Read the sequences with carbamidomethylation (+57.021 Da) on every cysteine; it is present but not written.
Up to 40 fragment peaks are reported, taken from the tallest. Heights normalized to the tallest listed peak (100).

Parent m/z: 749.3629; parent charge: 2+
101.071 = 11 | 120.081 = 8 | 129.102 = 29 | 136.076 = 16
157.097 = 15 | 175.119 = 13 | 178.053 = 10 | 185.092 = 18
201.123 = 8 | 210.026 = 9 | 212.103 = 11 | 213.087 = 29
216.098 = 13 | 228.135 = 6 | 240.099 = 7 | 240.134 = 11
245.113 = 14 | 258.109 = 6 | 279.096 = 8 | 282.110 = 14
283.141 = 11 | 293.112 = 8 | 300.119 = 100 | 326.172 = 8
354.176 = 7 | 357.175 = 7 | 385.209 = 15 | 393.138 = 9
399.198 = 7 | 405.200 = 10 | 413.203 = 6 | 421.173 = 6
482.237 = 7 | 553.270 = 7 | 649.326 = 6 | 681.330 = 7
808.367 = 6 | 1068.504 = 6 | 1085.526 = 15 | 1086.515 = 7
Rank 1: SPDLPNAAQAQKEE
Conf.: 0.75
Interpreted peaks:
101.071 = 11 Imm-Q | 120.081 = 8 n/a | 129.102 = 29 n/a | 136.076 = 16 n/a
157.097 = 15 a2 | 175.119 = 13 n/a | 178.053 = 10 n/a | 185.092 = 18 b2
201.123 = 8 n/a | 210.026 = 9 n/a | 212.103 = 11 n/a | 213.087 = 29 n/a
216.098 = 13 n/a | 228.135 = 6 n/a | 240.099 = 7 n/a | 240.134 = 11 n/a
245.113 = 14 n/a | 258.109 = 6 n/a | 279.096 = 8 n/a | 282.110 = 14 b3-H2O
283.141 = 11 PNA internal | 293.112 = 8 n/a | 300.119 = 100 b3 | 326.172 = 8 PDL internal
354.176 = 7 PNAA internal | 357.175 = 7 n/a | 385.209 = 15 a4 | 393.138 = 9 n/a
399.198 = 7 AQAQ internal | 405.200 = 10 y3 | 413.203 = 6 b4 | 421.173 = 6 n/a
482.237 = 7 PNAAQ internal | 553.270 = 7 PNAAQA internal | 649.326 = 6 n/a | 681.330 = 7 n/a
808.367 = 6 n/a | 1068.504 = 6 y10-NH3 | 1085.526 = 15 y10 | 1086.515 = 7 n/a

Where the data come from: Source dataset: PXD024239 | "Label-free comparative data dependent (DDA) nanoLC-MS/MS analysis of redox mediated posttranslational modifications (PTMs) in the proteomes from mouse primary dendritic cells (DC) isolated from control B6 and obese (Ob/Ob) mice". Species sampled: Mus musculus. The protease here was trypsin. The instrument was Q Exactive HF.